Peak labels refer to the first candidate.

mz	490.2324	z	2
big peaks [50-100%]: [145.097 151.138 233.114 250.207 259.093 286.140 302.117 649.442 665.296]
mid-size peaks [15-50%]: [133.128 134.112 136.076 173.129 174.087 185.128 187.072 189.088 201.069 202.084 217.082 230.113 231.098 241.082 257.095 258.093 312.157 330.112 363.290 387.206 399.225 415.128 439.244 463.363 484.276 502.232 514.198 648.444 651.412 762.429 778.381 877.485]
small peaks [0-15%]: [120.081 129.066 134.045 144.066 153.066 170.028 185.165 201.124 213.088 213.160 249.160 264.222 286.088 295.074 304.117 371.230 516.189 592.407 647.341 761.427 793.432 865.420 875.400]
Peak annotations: y1 +R[Label:13C(6)15N(4)] 185.13, y3 +MA 387.21, y4 +D 502.23, y5 +Y 665.30, y6 +L 778.38, y7 +S 865.42, b2 +NS 202.08, a2 174.09, Y immonium 136.08
ID: NSLYDMAR[Label:13C(6)15N(4)]
Confidence: firm, 99%
Mods: a heavy SILAC label on R8
Error: +3.5 ppm
Matched intensity: 16%
Backbone bonds with an ion: 6 of 7
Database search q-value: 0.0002
Precursor neutral mass: 978.450 Da

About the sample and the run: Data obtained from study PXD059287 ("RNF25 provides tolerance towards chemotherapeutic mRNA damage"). Sample organism: Homo sapiens. The sample: strain: HAP1; material: cells; dose: 5 µM; time: 4 hours; extract: diGly (ubiquitin remnant) peptide enrichment. Proteins were subjected to digestion with trypsin. Mass spectrometer Q Exactive Plus, fragmentation HCD.